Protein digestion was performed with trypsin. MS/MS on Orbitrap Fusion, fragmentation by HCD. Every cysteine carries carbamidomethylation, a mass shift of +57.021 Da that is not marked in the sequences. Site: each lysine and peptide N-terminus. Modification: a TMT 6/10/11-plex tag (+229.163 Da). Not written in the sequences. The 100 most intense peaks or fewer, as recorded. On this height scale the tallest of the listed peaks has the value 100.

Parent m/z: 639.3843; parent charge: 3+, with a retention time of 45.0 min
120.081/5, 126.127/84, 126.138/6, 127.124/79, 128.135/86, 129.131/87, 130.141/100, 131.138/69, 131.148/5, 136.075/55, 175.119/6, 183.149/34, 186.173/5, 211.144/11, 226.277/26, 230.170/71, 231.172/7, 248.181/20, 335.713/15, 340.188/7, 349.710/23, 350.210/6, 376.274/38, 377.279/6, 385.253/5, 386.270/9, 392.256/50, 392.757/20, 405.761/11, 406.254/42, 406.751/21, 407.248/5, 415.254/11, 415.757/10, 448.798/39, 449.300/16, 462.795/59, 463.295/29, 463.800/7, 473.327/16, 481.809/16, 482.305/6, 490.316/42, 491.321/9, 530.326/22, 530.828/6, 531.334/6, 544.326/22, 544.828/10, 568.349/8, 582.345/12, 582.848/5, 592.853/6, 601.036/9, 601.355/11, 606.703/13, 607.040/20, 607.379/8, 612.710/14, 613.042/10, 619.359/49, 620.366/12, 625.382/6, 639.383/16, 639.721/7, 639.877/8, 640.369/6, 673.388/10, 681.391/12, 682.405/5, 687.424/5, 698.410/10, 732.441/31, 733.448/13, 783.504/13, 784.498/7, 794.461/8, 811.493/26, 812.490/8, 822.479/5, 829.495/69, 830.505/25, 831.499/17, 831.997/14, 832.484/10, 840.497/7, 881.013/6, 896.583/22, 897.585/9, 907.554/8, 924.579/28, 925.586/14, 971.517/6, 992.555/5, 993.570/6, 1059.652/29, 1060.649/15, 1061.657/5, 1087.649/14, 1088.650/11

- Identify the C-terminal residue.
  K, that is, lysine.

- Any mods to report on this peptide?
  No modifications to list.

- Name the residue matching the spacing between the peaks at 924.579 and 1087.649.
  The spacing comes out at 163.070. That corresponds to tyrosine (Y), residue mass 163.063.

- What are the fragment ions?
  376.274 → y(1) +K
490.316 → y(2) +N
619.359 → y(3) +E
732.441 → y(4) +L
829.495 → y(5) +P
415.254 → y(5)²⁺
992.555 → y(6) +Y
386.270 → b(1) +R
698.410 → b(4) +PSQ
349.710 → b(4)²⁺
811.493 → b(5) +L
406.254 → b(5)²⁺
924.579 → b(6) +L
462.795 → b(6)²⁺
1087.649 → b(7) +Y
544.326 → b(7)²⁺
592.853 → b(8)²⁺ +P
601.355 → y(3)-H2O
681.391 → b(4)-NH3
794.461 → b(5)-NH3
907.554 → b(6)-NH3
783.504 → a(5)
896.583 → a(6)
1059.652 → a(7)
639.383 → precursor³⁺
183.149 → PL-CO internal
211.144 → PL internal
340.188 → PLE internal
136.075 → imm. Y
230.170 → intact tag
126.127 → tag reporter
127.124 → tag reporter
128.135 → tag reporter
129.131 → tag reporter
130.141 → tag reporter
131.138 → tag reporter
131.148 → tag reporter
231.172 → intact tag isotope
350.210 → b(4)²⁺ isotope
377.279 → y(1) isotope
406.751 → b(5)²⁺ isotope
415.757 → y(5)²⁺ isotope
463.295 → b(6)²⁺ isotope
463.800 → b(6)²⁺ 2nd isotope
491.321 → y(2) isotope
544.828 → b(7)²⁺ isotope
620.366 → y(3) isotope
639.721 → precursor³⁺ isotope
733.448 → y(4) isotope
812.490 → b(5) isotope
830.505 → y(5) isotope
897.585 → a(6) isotope
925.586 → b(6) isotope
1060.649 → a(7) isotope
1061.657 → a(7) 2nd isotope
1088.650 → b(7) isotope

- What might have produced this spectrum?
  {"RPSQLLYPLENK": "very high, 99%"}

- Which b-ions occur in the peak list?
  b1, b4, b5, b6, b7 and b8.

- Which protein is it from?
  rRNA N(6)-adenosine-methyltransferase ZCCHC4 (ZCCHC4, Q9H5U6), residues 156 to 167.